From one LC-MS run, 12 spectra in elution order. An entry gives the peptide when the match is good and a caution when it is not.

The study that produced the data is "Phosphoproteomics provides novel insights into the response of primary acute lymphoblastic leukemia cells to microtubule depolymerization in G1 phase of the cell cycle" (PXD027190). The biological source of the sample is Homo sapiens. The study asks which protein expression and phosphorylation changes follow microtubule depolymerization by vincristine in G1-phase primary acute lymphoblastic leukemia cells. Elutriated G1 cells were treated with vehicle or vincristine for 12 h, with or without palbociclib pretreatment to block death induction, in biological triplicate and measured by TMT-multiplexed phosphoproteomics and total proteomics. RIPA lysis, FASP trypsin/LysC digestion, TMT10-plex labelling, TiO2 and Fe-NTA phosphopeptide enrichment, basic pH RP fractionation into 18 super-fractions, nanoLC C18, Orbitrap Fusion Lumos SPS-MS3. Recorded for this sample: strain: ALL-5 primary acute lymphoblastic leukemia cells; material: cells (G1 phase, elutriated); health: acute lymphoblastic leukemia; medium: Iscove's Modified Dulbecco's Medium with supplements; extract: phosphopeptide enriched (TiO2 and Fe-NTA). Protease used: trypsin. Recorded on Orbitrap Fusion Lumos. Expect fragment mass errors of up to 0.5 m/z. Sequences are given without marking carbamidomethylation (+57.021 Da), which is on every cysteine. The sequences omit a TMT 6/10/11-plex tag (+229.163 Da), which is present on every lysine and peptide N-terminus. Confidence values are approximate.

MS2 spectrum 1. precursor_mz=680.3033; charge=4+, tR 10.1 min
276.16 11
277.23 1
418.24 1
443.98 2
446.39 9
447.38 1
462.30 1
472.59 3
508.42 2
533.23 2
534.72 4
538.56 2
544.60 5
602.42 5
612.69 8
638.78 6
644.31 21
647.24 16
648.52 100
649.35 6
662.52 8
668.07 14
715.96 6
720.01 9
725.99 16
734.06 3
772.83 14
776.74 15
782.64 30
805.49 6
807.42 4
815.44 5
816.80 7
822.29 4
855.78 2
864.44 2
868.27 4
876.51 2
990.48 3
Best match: SESS[+79.9663]QREGRGESENAGTNQETR - 45%; or SES[+79.9663]SQREGRGESENAGTNQETR - 35%; or S[+79.9663]ESSQREGRGESENAGTNQETR - 15%; or SESSQREGRGES[+79.9663]ENAGTNQETR - 5%
The peaks do not settle the modification site.
Marked peaks (best match): 276.16: y2; 446.39: b2; 447.38: b2 isotope; 544.60: b13-H3PO4^3+; 602.42: b4-H3PO4; 647.24: y5; 725.99: y20-H3PO4^3+; 782.64: b20-H3PO4^3+; 805.49: y7; 868.27: y16^2+; 990.48: y9

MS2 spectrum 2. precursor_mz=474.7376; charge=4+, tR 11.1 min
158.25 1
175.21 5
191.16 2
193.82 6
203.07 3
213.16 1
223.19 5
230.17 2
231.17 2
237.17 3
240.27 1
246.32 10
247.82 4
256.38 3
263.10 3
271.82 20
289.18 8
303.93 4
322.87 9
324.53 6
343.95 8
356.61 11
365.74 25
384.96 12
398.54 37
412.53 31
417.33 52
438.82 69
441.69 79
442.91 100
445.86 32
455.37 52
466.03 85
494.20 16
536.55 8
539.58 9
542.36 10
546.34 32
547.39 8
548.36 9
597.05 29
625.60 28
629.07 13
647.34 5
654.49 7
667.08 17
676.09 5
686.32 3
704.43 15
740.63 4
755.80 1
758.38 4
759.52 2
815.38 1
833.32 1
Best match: RSS[+79.9663]IRGPEGTEQNR - 85%; or RS[+79.9663]SIRGPEGTEQNR - 15%
The peaks do not settle the modification site.
Formula: C70[13C]4H128N26[15N]O29P
Precursor error: -0.0 ppm
Matched intensity: 64%
Bonds covered: 10 of 13
Residues the ladder does not order: I4-G6, P7-E8
Marked peaks (best match): 175.21: y1; 193.82: b1^2+; 237.17: b2^2+; 271.82: b3-H3PO4^2+; 289.18: y2; 365.74: b8-H3PO4^3+; 384.96: b9-H3PO4^3+; 398.54: b8^3+; 417.33: y3; 442.91: y12-H3PO4^3+; 455.37: b5^2+ or b2-H2O; 466.03: y8^2+; 494.20: y9^2+ or b11^3+; 542.36: b3-H3PO4; 546.34: y4; 547.39: y4 isotope; 597.05: b8^2+; 625.60: b9^2+; 629.07: y11^2+; 647.34: y5; 667.08: b10-H2O^2+; 676.09: b10^2+; 686.32: y6-H2O; 704.43: y6; 740.63: b11^2+

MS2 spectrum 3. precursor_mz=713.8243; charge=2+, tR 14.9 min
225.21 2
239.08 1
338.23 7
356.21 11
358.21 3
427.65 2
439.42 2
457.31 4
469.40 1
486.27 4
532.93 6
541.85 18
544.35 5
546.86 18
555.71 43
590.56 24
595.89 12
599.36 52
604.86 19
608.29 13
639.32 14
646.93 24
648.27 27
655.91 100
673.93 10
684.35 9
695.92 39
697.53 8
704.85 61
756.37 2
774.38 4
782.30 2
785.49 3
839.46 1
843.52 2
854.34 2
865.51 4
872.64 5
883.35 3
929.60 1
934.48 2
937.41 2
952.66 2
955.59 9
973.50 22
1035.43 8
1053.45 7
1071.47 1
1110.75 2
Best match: QQS[+79.9663]ETSTHSI - 98%
Formula: C52[13C]4H93N15[15N]O25P
Precursor error: +0.0 ppm
Matched intensity: 51%
Bonds covered: 9 of 9
Residues the ladder does not order: none
Marked peaks: 338.23: y3-H2O; 356.21: y3; 358.21: b1; 439.42: y4-H2O; 457.31: y4; 486.27: b2; 544.35: y5; 555.71: b8-H3PO4^2+; 595.89: b8-H2O^2+; 599.36: b9-H3PO4^2+; 604.86: b8^2+; 648.27: b9^2+; 684.35: b4-H3PO4; 704.85: p-H2O^2+; 756.37: y7-H2O; 774.38: y7; 782.30: b4; 785.49: b5-H3PO4; 843.52: y8-H3PO4; 865.51: b5-H2O; 872.64: b6-H3PO4; 883.35: b5; 973.50: b7-H3PO4; 1053.45: b7-H2O; 1071.47: b7

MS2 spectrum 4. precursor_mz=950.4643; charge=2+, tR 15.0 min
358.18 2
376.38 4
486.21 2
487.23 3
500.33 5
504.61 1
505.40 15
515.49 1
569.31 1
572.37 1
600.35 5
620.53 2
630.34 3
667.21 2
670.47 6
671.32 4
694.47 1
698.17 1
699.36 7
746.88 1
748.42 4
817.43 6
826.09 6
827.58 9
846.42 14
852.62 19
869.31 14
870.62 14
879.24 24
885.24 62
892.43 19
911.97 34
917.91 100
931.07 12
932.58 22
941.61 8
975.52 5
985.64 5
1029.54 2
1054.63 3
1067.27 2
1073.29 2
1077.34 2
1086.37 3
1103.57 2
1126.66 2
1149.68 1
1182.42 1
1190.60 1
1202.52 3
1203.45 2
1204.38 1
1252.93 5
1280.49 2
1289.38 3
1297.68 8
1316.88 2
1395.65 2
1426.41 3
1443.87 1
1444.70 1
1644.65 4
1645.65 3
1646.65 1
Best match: QQNVQSAS[+79.9663]QDEK - 90%; or QQNVQS[+79.9663]ASQDEK - 10%
The peaks do not settle the modification site.
Formula: C69[13C]8H129N20[15N]2O31P
Precursor error: -0.0 ppm
Matched intensity: 17%
Bonds covered: 8 of 11
Residues the ladder does not order: Q1-Q2, S6-A7, Q9-D10
Marked peaks (best match): 376.38: y1; 486.21: b2; 505.40: y2; 572.37: a3; 600.35: b3; 699.36: b4; 748.42: y4; 817.43: y5-H3PO4; 827.58: b5; 941.61: p-H2O^2+; 975.52: y7-H3PO4; 985.64: b7; 1054.63: b8-H3PO4; 1103.57: y8-H3PO4; 1297.68: b10-H3PO4; 1395.65: b10

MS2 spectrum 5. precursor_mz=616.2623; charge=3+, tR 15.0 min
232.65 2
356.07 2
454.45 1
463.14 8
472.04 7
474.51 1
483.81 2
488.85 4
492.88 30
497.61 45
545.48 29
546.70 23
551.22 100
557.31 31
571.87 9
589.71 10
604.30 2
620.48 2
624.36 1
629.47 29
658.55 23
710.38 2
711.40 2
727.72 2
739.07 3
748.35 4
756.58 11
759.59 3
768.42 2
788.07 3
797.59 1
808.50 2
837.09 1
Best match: SGSYSGRS[+79.9663]PS[+79.9663]PYGR - 90%; or SGSYSGRS[+79.9663]PSPY[+79.9663]GR - 5%
The peaks do not settle the modification site.
Formula: C69[13C]4H114N21[15N]O30P2
Precursor error: -0.0 ppm
Matched intensity: 24%
Bonds covered: 2 of 13
Residues the ladder does not order: S1-S5, G6-Y12, G13-R14
Marked peaks (best match): 497.61: b8-H3PO4^2+; 629.47: b10-H3PO4^2+; 711.40: b5; 756.58: y6 or y13-H2O^2+; 759.59: b12-H3PO4^2+; 788.07: b13-H3PO4^2+; 808.50: b12^2+

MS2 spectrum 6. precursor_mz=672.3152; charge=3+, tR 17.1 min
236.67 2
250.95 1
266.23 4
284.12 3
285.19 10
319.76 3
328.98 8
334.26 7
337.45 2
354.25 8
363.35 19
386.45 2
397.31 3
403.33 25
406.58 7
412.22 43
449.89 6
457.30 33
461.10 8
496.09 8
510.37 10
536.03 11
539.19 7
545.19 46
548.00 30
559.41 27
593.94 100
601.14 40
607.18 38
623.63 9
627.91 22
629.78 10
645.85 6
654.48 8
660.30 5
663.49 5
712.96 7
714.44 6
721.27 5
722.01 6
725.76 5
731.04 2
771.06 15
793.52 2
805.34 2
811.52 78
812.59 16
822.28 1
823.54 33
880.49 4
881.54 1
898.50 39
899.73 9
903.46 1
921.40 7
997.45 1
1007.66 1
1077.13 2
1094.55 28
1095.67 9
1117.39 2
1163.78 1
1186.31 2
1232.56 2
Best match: RNS[+79.9663]SS[+79.9663]PVSPASVPGQR - 90%
Formula: C74[13C]4H134N25[15N]O32P2
Precursor error: +0.0 ppm
Matched intensity: 60%
Bonds covered: 7 of 15
Residues the ladder does not order: N2-S3, S4-S5, P6-V7, A10-V12, P13-R16
Marked peaks: 285.19: y2-H2O or b3-H3PO4^2+; 328.98: b4-H3PO4^2+; 334.26: b3^2+; 386.45: b1; 397.31: y8-H2O^2+; 406.58: y8^2+; 412.22: b5-H3PO4^2+; 449.89: y9^2+; 457.30: y4; 548.00: y11^2+; 559.41: b7^2+; 593.94: b8-H2O^2+; 714.44: y7; 771.06: b12-H2O^2+; 793.52: y8-H2O; 811.52: y8; 812.59: y8 isotope; 823.54: b5-H3PO4; 880.49: y9-H2O; 881.54: y9-H2O isotope; 898.50: y9; 921.40: b5; 1094.55: y11; 1095.67: y11 isotope; 1163.78: y12-H3PO4

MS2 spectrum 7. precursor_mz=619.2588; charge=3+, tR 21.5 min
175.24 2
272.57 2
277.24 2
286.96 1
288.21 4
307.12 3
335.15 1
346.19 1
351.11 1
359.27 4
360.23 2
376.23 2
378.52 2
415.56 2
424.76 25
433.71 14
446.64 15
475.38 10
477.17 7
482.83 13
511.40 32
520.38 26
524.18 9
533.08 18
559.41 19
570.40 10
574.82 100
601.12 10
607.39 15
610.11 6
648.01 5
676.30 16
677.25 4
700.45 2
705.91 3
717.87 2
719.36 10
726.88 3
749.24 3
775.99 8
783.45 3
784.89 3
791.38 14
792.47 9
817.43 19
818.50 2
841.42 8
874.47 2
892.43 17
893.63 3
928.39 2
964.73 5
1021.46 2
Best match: GSS[+79.9663]FEM[+15.9949]TDDDSAIR - 50%; or GS[+79.9663]SFEM[+15.9949]TDDDSAIR - 50%
The peaks do not settle the modification site.
Marked peaks (best match): 175.24: y1; 288.21: y2; 359.27: y3; 446.64: y8^2+; 482.83: b6^2+; 511.40: y9-H2O^2+; 520.38: y9^2+; 524.18: b7-H2O^2+ or b3-NH3; 533.08: b7^2+; 676.30: y6; 677.25: y6 isotope; 700.45: b11-H3PO4^2+; 705.91: b10^2+; 719.36: b5-H3PO4; 749.24: b11^2+; 775.99: b12-H2O^2+; 784.89: b12^2+; 791.38: y7; 817.43: b5; 818.50: b5 isotope; 841.42: b13^2+; 892.43: y8; 893.63: y8 isotope

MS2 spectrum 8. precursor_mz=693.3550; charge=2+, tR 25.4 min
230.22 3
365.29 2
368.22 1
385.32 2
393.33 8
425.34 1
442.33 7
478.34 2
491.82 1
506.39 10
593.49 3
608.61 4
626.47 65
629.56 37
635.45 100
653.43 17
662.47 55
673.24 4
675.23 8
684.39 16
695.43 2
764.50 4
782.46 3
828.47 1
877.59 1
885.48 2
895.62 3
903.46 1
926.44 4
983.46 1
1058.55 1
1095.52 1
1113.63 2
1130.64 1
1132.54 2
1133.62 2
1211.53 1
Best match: YLSS[+79.9663]PSGPLR - 95%
Formula: C56[13C]4H98N14[15N]O20P
Precursor error: -0.0 ppm
Matched intensity: 49%
Bonds covered: 6 of 9
Residues the ladder does not order: P5-S6, P8-R10
Marked peaks: 365.29: a1; 385.32: y3; 393.33: b1; 442.33: y4; 506.39: b2; 593.49: b3; 626.47: y6; 662.47: b4-H3PO4; 684.39: p-H2O^2+; 695.43: y7-H3PO4; 782.46: y8-H3PO4; 895.62: y9-H3PO4; 903.46: b7-H3PO4; 926.44: b6-H2O; 1113.63: b9-H3PO4

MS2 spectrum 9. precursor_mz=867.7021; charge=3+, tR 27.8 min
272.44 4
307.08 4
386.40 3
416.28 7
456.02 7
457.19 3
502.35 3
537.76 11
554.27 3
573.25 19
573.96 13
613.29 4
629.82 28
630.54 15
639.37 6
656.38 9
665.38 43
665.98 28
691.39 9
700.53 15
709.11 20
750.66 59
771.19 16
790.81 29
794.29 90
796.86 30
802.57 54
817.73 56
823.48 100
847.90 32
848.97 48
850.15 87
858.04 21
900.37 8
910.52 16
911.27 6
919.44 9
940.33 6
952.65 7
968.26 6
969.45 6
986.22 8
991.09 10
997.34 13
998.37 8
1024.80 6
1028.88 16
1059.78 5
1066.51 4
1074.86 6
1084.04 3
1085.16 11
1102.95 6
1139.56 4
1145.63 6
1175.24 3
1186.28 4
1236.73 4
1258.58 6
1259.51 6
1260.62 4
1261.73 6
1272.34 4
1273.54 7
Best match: SVSTSSPAGAAIASTSGASNNS[+79.9663]SS[+79.9663]N - 35%; or SVSTSSPAGAAIASTSGASNNSS[+79.9663]S[+79.9663]N - 25%; or SVSTSSPAGAAIASTSGASNNS[+79.9663]S[+79.9663]SN - 25%
The peaks do not settle the modification site.
Marked peaks (best match): 416.28: b2; 456.02: y4-H3PO4; 537.76: b10^2+; 554.27: y4; 629.82: b12^2+; 656.38: b13-H2O^2+; 665.38: b13^2+; 691.39: b5; 709.11: b14^2+; 750.66: b15-H2O^2+; 771.19: y7-H3PO4; 794.29: b16-H2O^2+; 858.04: b18-H2O^2+; 910.52: b19^2+; 940.33: y8; 986.22: y10-H3PO4; 997.34: y9; 998.37: y9 isotope; 1024.80: b21^2+; 1145.63: b11; 1186.28: b24-H3PO4^2+; 1258.58: b12; 1259.51: b12 isotope; 1272.34: y12

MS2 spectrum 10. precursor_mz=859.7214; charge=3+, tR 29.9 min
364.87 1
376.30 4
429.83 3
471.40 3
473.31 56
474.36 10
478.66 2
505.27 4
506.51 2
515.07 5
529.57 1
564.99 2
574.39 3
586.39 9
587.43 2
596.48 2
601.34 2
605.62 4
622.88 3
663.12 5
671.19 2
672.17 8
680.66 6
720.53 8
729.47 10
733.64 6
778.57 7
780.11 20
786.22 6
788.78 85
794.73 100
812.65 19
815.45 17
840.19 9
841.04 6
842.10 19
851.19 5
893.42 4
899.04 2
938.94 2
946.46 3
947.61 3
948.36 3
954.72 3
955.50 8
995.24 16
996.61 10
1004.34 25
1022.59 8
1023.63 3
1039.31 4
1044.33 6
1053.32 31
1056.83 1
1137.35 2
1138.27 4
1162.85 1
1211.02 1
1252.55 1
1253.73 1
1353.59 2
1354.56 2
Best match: GAFS[+79.9663]RQTS[+79.9663]TDDECFIPK - 80%; or GAFS[+79.9663]RQT[+79.9663]STDDECFIPK - 10%; or GAFS[+79.9663]RQTST[+79.9663]DDECFIPK - 5%
The peaks do not settle the modification site.
Marked peaks (best match): 376.30: y1; 429.83: b6-H3PO4^2+; 473.31: y2; 474.36: y2 isotope; 505.27: b3; 574.39: b4-H3PO4; 586.39: y3; 587.43: y3 isotope; 672.17: b4 or b10-H3PO4^2+; 720.53: b10^2+; 729.47: b11-H3PO4^2+; 893.42: y5; 947.61: b14-H3PO4^2+; 996.61: b14^2+; 1004.34: b15-H3PO4^2+; 1022.59: y6; 1023.63: y6 isotope; 1053.32: b15^2+; 1252.55: y8; 1253.73: y8 isotope; 1353.59: y9; 1354.56: y9 isotope

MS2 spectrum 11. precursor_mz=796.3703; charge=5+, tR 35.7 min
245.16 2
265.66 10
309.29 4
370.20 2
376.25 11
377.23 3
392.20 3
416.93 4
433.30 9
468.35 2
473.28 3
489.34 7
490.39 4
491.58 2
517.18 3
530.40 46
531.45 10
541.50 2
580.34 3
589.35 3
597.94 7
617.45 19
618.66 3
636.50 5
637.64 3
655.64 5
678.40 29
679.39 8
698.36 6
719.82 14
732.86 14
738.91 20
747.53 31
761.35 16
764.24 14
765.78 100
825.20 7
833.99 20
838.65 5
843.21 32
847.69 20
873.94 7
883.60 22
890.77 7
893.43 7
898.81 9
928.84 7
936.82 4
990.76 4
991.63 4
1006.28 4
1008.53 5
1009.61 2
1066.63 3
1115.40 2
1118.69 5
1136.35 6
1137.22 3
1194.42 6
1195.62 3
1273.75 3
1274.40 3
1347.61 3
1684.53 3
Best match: AS[+79.9663]PITNDGEDEFVPSDGLDKDEYT[+79.9663]FSPGK - 50%; or AS[+79.9663]PITNDGEDEFVPS[+79.9663]DGLDKDEYTFSPGK - 25%; or AS[+79.9663]PITNDGEDEFVPSDGLDKDEY[+79.9663]TFSPGK - 15%; or AS[+79.9663]PITNDGEDEFVPSDGLDKDEYTFS[+79.9663]PGK - 5%
The peaks do not settle the modification site.
Marked peaks (best match): 265.66: y3^2+; 309.29: y4^2+; 370.20: b2-H3PO4; 376.25: y1; 377.23: y1 isotope; 433.30: y2; 468.35: b2; 473.28: y6^2+; 530.40: y3; 531.45: y3 isotope; 580.34: b4-H3PO4; 617.45: y4; 678.40: b4; 679.39: b4 isotope; 719.82: b11^2+; 732.86: y16-H3PO4^3+ or y15^3+; 761.35: b5-H2O; 765.78: y16^3+ or y17-H3PO4^3+; 843.21: b13^2+; 847.69: y18^3+; 893.43: b6; 1008.53: b7; 1009.61: b7 isotope; 1194.42: b9

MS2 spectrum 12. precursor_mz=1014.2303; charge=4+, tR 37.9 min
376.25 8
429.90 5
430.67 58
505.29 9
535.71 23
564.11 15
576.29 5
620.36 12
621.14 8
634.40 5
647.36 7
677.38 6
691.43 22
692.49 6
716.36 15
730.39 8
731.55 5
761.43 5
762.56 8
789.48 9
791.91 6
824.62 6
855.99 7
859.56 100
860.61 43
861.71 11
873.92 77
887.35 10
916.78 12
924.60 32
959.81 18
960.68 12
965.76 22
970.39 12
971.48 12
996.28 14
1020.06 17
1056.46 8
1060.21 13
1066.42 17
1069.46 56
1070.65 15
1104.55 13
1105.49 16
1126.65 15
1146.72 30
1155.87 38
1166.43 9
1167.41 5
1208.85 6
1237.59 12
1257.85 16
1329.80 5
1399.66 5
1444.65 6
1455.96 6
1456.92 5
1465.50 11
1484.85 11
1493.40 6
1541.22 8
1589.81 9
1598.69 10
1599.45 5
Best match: CGEAS[+79.9663]PPSAACGSPASQLVATPS[+79.9663]LELGPIPAGEEK - 40%; or CGEAS[+79.9663]PPSAACGSPASQLVAT[+79.9663]PSLELGPIPAGEEK - 35%; or CGEAS[+79.9663]PPSAACGS[+79.9663]PASQLVATPSLELGPIPAGEEK - 5%
The peaks do not settle the modification site.
Marked peaks (best match): 376.25: y1; 430.67: y6^2+; 505.29: y2; 564.11: y9^2+; 576.29: b3; 620.36: y10^2+; 634.40: y3; 647.36: b4; 691.43: y4; 692.49: y4 isotope; 716.36: b5-H3PO4; 762.56: y5; 824.62: y14-H3PO4^2+; 859.56: y6; 860.61: y6 isotope; 873.92: y14^2+; 970.39: b18-H3PO4^2+; 1060.21: b19-H2O^2+; 1069.46: b19^2+ or y8; 1104.55: b20^2+; 1126.65: y9; 1166.43: b9; 1167.41: b9 isotope; 1237.59: b10; 1598.69: b29^2+